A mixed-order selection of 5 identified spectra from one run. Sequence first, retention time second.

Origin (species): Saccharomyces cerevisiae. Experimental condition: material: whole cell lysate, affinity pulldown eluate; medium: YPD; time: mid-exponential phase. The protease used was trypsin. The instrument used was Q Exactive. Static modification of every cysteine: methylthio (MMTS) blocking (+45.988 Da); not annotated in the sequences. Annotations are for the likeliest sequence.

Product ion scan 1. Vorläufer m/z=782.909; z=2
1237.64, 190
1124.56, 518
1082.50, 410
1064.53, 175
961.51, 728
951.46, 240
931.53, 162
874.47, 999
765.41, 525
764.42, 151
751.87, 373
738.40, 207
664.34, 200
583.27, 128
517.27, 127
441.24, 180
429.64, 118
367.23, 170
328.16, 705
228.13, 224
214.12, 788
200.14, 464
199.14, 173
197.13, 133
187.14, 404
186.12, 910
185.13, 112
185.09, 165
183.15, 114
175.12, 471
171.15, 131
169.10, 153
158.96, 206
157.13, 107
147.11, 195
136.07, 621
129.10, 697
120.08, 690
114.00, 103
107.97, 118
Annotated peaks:
120.08  Imm-F
129.10  y1-H2O
136.07  Imm-Y
147.11  y1
185.09  int(SP)
186.12  a2
200.14  int(NL-CO)
214.12  b2
228.13  int(NL)
328.16  b3
441.24  b4
517.27  y4
664.34  y5
874.47  y7
961.51  y8
1124.56  y9
1237.64  y10
Peptide: NVNLYSPLFQNQK
Probability: 0.99
tR = 122.0 min

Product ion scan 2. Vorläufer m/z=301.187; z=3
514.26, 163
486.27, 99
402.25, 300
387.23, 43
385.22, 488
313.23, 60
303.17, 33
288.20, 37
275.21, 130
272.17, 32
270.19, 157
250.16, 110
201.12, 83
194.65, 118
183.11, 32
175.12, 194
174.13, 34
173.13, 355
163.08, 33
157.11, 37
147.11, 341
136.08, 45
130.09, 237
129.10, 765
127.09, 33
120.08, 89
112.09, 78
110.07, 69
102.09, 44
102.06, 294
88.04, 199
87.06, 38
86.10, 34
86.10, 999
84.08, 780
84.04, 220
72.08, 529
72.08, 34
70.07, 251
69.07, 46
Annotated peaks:
84.04  Imm-E-H2O
84.08  Imm-K-NH3
86.10  Imm-L/I
88.04  Imm-D
102.06  Imm-E
112.09  Imm-R-NH3
127.09  b2-NH3++
129.10  y1-H2O
130.09  y1-NH3
147.11  y1
194.65  y3++
250.16  y4-H2O++
270.19  b2
275.21  y2
385.22  b3
486.27  a4
514.26  b4
Peptide: RLDELKK
Probability: 0.95
tR = 29.5 min

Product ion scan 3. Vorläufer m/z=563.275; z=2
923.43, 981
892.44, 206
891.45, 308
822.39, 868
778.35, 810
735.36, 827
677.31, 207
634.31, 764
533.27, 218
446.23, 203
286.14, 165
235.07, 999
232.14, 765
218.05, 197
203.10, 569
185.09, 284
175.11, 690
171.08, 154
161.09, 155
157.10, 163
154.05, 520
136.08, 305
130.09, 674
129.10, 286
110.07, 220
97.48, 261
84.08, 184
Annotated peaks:
175.11  a2
185.09  b2-H2O
203.10  b2
232.14  y2
286.14  b3-H2O
446.23  y4
533.27  y5
634.31  y6
735.36  y7
822.39  y8
923.43  y9
Peptide: TTTSTTSVDGR
Probability: 0.99
tR = 28.6 min

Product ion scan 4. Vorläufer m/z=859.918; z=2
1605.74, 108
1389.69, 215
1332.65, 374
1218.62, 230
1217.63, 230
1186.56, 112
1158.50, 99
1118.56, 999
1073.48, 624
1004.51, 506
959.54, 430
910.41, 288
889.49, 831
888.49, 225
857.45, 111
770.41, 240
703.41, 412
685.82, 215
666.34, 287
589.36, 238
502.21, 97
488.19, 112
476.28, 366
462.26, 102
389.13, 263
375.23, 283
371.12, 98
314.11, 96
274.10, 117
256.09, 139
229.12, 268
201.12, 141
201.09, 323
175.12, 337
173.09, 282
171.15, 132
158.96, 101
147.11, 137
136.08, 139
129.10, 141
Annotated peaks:
175.12  y1
201.12  a2
229.12  b2
256.09  int(DGT-H2O)
274.10  int(DGT)
375.23  y3
389.13  int(DGTD)
476.28  y4
502.21  b5
589.36  y5
703.41  y6
889.49  y7
1004.51  y8
1118.56  y9
1217.63  y10
1218.62  y10 M+1
1332.65  y11
1605.74  y14
Peptide: IDGTDVNDWNLTSLR
Probability: 0.99
tR = 130.8 min

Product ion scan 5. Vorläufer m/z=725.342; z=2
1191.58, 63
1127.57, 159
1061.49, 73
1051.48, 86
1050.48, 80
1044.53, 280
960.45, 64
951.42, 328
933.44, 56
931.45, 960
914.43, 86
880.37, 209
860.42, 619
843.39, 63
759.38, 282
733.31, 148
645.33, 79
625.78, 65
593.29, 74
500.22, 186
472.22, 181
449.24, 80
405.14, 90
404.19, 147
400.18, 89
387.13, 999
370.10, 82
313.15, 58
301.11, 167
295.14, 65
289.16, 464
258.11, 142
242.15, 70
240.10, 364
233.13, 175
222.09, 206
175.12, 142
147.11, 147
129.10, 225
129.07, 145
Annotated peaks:
129.07  b2
175.12  y1
242.15  b3
289.16  y2
472.22  b5-H2O
733.31  y7
843.39  b10-H2O
960.45  y10
1061.49  y11
Peptide: AGLM[Oxidation]TGGISGDANNR
Probability: 0.95
Likely interfering peptide: EQM[Oxidation]IATNQLDNR, 2+, precursor 724.85. Ions: b2 258.11, y3 404.19, b3 405.14, y5 645.33, y7 860.42, y8 931.45
tR = 52.9 min